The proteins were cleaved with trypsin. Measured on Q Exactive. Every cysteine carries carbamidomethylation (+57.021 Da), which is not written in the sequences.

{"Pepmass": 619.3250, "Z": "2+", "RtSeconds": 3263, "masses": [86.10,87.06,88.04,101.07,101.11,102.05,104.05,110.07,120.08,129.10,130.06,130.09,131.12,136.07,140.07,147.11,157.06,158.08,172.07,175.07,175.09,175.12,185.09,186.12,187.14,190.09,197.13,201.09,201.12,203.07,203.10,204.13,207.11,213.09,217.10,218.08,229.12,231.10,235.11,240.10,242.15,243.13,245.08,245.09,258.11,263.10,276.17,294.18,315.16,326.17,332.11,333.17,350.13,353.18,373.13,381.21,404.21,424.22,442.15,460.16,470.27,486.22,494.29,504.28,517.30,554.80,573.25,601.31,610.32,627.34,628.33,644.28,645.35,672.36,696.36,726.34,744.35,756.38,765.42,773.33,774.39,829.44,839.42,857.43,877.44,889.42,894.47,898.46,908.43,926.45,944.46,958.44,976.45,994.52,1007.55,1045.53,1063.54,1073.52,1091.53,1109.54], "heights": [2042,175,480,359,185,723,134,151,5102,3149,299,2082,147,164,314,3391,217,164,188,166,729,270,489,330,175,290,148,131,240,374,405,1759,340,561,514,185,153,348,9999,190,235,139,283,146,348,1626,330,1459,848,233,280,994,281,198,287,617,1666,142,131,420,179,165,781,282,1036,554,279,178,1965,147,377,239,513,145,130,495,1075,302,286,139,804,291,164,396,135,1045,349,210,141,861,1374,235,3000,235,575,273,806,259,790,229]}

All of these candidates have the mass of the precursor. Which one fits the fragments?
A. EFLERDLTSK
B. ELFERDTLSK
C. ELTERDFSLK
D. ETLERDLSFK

ETLERDLSFK (D).

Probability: 99%
Explained peaks:
ion	m/z
Imm-L/I	86.10
Imm-D	88.04
Imm-K	101.11
a1	102.05
Imm-F	120.08
y1-H2O	129.10
y1-NH3	130.09
y1	147.11
int. LS	201.12
a2	203.10
int. SF-CO	207.11
b2-H2O	213.09
int. SF-H2O	217.10
int. DL	229.12
b2	231.10
int. SF	235.11
int. LE	243.13
y2-H2O	276.17
y2	294.18
b5^2	315.16
b3-H2O	326.17
y3	381.21
y4	494.29
y8^2	504.28
y9^2	554.80
parent-H2O^2	610.32
b6-H2O	726.34
b6	744.35
y6	765.42
a7	829.44
b7-H2O	839.42
b7	857.43
y7-NH3	877.44
y7	894.47
b8-H2O	926.45
b8	944.46
y8	1007.55
a9	1063.54
b9-H2O	1073.52
b9	1091.53
Looks chimeric with: DFSDEQLAEGK, charge 2, m/z 619.78; its peaks: y2 204.13, b2 263.10, y3 333.17, b3 350.13, y4 404.21, y5 517.30, y6 645.35, y7 774.39, y8 889.42, y9 976.45